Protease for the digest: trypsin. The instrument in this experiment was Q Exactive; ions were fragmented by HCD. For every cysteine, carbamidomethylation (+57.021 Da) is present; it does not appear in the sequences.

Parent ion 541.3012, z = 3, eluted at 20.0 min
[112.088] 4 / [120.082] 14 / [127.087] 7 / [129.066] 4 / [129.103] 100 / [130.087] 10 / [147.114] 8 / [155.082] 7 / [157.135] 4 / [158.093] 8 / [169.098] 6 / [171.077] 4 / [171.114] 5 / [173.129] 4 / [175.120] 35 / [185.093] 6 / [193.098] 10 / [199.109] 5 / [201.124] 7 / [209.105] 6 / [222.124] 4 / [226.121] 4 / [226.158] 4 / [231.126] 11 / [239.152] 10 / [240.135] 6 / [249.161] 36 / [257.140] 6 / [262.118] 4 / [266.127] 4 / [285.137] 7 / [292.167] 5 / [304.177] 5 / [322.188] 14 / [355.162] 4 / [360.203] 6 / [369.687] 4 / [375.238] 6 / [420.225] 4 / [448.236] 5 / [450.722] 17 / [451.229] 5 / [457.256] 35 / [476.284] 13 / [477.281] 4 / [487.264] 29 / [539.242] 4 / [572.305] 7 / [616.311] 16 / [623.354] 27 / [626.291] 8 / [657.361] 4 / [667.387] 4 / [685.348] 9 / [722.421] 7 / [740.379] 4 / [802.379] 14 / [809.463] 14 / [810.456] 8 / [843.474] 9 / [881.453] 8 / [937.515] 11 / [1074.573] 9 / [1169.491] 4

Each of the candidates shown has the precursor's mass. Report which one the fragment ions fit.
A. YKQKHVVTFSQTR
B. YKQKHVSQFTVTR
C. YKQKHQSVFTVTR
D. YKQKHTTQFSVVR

Chosen: C (YKQKHQSVFTVTR). Matching the b and y ions to the spectrum gives 5 for A, 8 for B, 10 for C and 6 for D.

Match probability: 99%
Peak assignments: 112.088 is imm. R-NH3, 120.082 is imm. F, 158.093 is y_1-NH3, 175.120 is y_1, 292.167 is b_2, 375.238 is y_3, 420.225 is b_3, 476.284 is y_4, 623.354 is y_5, 657.361 is y_11-NH3²⁺, 722.421 is y_6, 809.463 is y_7, 937.515 is y_8, 1074.573 is y_9